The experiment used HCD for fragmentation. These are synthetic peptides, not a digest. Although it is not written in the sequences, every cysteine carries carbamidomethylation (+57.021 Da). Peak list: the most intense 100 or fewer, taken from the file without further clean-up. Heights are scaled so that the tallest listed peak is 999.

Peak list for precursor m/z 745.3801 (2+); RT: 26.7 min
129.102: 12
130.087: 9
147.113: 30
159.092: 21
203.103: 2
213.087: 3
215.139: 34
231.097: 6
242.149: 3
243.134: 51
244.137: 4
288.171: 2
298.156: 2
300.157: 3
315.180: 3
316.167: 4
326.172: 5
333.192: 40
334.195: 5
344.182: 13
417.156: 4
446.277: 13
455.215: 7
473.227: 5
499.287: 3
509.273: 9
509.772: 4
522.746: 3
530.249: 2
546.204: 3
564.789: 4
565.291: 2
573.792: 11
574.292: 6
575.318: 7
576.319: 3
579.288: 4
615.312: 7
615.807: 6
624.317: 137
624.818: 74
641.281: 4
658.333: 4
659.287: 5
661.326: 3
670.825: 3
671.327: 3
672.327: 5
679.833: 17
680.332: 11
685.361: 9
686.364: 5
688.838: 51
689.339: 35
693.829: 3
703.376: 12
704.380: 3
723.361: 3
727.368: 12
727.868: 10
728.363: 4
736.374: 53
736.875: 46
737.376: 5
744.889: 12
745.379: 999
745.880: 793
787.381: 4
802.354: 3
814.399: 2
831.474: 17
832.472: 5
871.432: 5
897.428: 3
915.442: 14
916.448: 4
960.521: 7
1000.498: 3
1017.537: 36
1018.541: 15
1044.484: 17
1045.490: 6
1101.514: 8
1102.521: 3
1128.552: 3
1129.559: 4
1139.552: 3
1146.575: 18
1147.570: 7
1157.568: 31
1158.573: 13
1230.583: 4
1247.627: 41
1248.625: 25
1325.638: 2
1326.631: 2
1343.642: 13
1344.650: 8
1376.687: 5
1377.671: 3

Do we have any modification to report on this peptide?
No, there is none to report.

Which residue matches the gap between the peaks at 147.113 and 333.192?
Peak-to-peak difference 186.079; matches tryptophan (W), residue mass 186.079.

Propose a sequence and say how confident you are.
IETEGEKQELWK
P(correct): 99%

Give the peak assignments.
y1-H2O 129.10, y1-NH3 130.09, y1 147.11, immonium W 159.09, internal-ET-CO 203.10, internal-ET-H2O 213.09, a2 215.14, internal-ET 231.10, b2 243.13, b2 M+1 244.14, y2-H2O 315.18, y2-NH3 316.17, b3-H2O 326.17, y2 333.19, y2 M+1 334.20, b3 344.18, y3 446.28, b4-H2O 455.22, b4 473.23, internal-KQEL 499.29, y8++ 509.27, y8++ M+1 509.77, b9++ 522.75, b5 530.25, y9-H2O++ 564.79, y9-H2O++ M+1 565.29, y9++ 573.79, y9++ M+1 574.29, y4 575.32, y4 M+1 576.32, b10++ 579.29, y10-H2O++ 615.31, y10++ 624.32, y10++ M+1 624.82, b6-H2O 641.28, b6 659.29, b11++ 672.33, y11-H2O++ 679.83, y11-H2O++ M+1 680.33, y5-H2O 685.36, y5-H2O M+1 686.36, y11++ 688.84, y11++ M+1 689.34, y5 703.38, y5 M+1 704.38, parent-H2O++ 736.37, parent-H2O++ M+1 736.88, parent-H2O++ M+2 737.38, parent++ 745.38, parent++ M+1 745.88, b7 787.38, y6 831.47, y6 M+1 832.47, b8-H2O 897.43, b8 915.44, b8 M+1 916.45, y7 960.52, y8 1017.54, y8 M+1 1018.54, b9 1044.48, b9 M+1 1045.49, y9-NH3 1129.56, b10-H2O 1139.55, y9 1146.58, y9 M+1 1147.57, b10 1157.57, b10 M+1 1158.57, y10 1247.63, y10 M+1 1248.63, b11-H2O 1325.64, b11-NH3 1326.63, b11 1343.64, b11 M+1 1344.65

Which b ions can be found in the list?
b2, b3, b4, b5, b6, b7, b8, b9, b10 and b11.

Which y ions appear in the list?
y1, y2, y3, y4, y5, y6, y7, y8, y9, y10 and y11.

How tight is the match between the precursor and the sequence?
The m/z calculates to 745.3803, so the error is -0.3 ppm.